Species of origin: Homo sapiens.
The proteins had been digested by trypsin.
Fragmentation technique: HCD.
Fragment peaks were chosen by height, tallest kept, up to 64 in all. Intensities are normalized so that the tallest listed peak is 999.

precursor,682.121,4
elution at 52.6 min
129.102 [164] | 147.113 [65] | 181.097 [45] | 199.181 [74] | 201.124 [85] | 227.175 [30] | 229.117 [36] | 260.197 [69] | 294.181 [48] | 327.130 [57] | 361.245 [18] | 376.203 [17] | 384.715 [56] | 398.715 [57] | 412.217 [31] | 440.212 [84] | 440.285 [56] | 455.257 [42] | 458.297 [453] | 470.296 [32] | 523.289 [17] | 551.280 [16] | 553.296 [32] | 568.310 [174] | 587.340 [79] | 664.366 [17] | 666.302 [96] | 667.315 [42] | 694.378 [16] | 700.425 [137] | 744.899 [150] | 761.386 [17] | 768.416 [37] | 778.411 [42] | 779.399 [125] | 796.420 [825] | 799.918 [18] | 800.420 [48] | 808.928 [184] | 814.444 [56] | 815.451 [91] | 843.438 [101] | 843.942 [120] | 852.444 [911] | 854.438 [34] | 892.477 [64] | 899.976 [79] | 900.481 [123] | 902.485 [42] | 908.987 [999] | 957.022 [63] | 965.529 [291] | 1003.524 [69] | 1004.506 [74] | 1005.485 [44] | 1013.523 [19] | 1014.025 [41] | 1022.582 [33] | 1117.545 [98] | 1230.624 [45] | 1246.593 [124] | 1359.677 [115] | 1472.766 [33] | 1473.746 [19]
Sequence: DLKPDNILISQTRLDTSDLEPTLK
Estimated confidence: very strong, 99%
Molecular formula: C118H201N31O42; Explained intensity: 83%; Protein match: Serine/threonine-protein kinase PDIK1L (PDIK1L, Q8N165); Residues: 164-187; Protein's organism: Homo sapiens
Labelled peaks:
- 908.987: y16++
- 852.444: y15++
- 796.420: b7
- 458.297: y4
- 965.529: y17++
- 808.928: y14++
- 129.102: y1-H2O
- 744.899: y13++
- 700.425: y6
- 779.399: b7-NH3
- 900.481: y16-NH3++
- 843.942: y15-H2O++ 13C
- 843.438: y15-H2O++
- 815.451: y7
- 201.124: a2
- 440.212: int(PDNI)
- 899.976: y16-H2O++
- 587.340: y5
- 199.181: int(IL-CO)
- 260.197: y2
- 1003.524: y9
- 147.113: y1
- 892.477: b8-NH3
- 957.022: y17-NH3++
- 398.715: b7++
- 327.130: int(PDN)
- 440.285: y4-H2O
- 800.420: y14-NH3++
- 778.411: b7-H2O
- 902.485: y8
- 455.257: b8++
- 1014.025: b18++ 13C
- 229.117: b2
- 1022.582: b9
- 553.296: int(PDNIL)
- 227.175: int(IL)
- 1013.523: b18++
- 361.245: y3
- 799.918: y14-H2O++
- 694.378: y12++
- 551.280: b5-H2O